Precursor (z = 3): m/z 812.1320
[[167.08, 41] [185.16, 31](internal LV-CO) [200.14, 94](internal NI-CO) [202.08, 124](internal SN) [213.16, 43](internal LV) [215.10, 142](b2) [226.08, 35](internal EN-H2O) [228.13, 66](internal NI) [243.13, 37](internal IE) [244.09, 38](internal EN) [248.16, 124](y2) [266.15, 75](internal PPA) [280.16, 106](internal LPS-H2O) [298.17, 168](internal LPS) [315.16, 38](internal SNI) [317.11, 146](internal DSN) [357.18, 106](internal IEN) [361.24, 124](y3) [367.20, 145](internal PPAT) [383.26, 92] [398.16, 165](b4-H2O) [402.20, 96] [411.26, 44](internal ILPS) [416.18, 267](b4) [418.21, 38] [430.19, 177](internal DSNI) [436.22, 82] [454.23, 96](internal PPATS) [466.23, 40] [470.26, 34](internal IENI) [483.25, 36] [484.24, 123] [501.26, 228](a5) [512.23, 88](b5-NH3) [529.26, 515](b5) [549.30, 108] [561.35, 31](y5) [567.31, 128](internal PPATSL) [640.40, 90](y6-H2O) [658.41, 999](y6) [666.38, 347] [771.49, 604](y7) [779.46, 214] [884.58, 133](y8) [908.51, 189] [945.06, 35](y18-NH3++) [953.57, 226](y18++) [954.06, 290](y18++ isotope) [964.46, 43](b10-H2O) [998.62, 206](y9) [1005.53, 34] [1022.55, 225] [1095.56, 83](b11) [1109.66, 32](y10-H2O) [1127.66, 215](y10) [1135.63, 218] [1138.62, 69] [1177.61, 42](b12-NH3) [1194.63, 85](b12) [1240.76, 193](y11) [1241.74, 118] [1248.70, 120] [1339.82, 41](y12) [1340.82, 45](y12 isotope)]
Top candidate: VDSNIPPATSLVIENILPSLLTK
Estimated probability: 99%
Formula: C110H188N26O35
Calculated monoisotopic mass: 2433.3730 Da
Share of listed intensity explained: 76%
Bonds covered: 13 of 22
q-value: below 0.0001
Source protein: Nucleolar pre-ribosomal-associated protein 1 (URB1, P34241)
Location: 410-432
Protein's organism: Saccharomyces cerevisiae
Measured neutral mass: 2433.374 Da

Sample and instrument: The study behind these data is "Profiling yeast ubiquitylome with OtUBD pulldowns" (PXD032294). The biological source of the sample is Saccharomyces cerevisiae. Sample details: material: whole cell lysate, affinity pulldown eluate; medium: YPD; time: mid-exponential phase. Enzyme used for proteolysis: trypsin. The instrument in this experiment was Q Exactive.